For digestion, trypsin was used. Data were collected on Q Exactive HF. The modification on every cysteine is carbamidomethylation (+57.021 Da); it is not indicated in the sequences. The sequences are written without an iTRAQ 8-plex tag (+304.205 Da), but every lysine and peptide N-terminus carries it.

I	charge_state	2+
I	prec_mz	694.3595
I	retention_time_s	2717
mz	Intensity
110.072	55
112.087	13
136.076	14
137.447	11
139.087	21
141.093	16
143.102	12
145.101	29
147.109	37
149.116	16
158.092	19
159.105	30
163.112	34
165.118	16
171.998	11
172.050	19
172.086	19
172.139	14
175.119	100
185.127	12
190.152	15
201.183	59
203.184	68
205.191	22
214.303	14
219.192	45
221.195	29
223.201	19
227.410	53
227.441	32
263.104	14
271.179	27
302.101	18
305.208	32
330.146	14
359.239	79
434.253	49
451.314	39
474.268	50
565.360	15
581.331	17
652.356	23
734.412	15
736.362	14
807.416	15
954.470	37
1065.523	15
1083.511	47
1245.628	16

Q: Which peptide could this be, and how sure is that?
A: EFAFDDALR - 0.99

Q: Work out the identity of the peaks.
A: y1 = 175.119 | y3 = 359.239 | y4 = 474.268 | y6 = 736.362 | y8 = 954.470 | b1 = 434.253 | b2 = 581.331 | b3 = 652.356 | y1-NH3 = 158.092 | y2-NH3 = 271.179 | internal DDA = 302.101 | immonium R-NH3 = 112.087

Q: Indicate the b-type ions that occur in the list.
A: b1, b2 and b3.

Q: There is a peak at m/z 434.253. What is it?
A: The peak at m/z 434.253 is the ion b1, which here means the first residue (E), charge 1+.